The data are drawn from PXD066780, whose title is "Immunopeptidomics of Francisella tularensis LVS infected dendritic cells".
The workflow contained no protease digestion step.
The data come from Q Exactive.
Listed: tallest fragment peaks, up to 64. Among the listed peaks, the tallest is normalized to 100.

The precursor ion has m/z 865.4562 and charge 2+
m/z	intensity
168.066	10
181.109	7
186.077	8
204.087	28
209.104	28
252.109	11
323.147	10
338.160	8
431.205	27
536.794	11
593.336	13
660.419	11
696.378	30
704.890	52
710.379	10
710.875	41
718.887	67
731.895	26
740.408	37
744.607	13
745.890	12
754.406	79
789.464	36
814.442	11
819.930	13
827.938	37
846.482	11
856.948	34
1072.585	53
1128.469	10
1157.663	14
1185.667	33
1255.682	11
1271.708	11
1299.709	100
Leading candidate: RKIVYEGPELNHAFG (0.99)
Mods: none; Calculated monoisotopic mass: 1728.8948 Da; Share of listed intensity explained: 67%; Protein: Prolow-density lipoprotein receptor-related protein 1 (Lrp1, Q91ZX7); Location: 734-748; Stretches of unproven order: R1-Y5, P8-E9
Peak labels:
internal HA-CO 181.11
internal HA 209.10
internal NH 252.11
internal NHA 323.15
y4+ 431.21
b9++ 536.79
b10++ 593.34
b5+ 660.42
b12-NH3++ 710.38
b12++ 718.89
b13-NH3++ 745.89
b13++ 754.41
b6+ 789.46
b14++ 827.94
b7+ 846.48
p-NH3++ 856.95
b9+ 1072.59
a10+ 1157.66
b10+ 1185.67
a11+ 1271.71
b11+ 1299.71